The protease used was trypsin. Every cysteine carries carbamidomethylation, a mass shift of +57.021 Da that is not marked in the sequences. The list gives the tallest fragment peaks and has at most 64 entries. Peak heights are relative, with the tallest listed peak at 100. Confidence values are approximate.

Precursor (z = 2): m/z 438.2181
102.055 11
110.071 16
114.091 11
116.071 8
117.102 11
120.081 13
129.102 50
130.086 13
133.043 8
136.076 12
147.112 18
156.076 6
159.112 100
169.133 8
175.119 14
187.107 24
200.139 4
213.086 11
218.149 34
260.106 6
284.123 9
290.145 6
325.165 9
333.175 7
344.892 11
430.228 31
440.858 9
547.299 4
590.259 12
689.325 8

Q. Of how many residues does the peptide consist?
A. Its length is 8 residues.

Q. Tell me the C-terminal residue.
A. Lysine, symbol K.

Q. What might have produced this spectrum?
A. SVVCPDAK
Certainty: very strong

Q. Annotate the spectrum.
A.
129.102 y1-H2O
130.086 y1-NH3
133.043 C(cam) immonium
147.112 y1
159.112 a2
187.107 b2
200.139 y2-H2O
213.086 internal PD
218.149 y2
260.106 internal VC
284.123 internal PDA
333.175 y3
430.228 y4
590.259 y5
689.325 y6

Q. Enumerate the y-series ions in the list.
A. y1, y2, y3, y4, y5 and y6.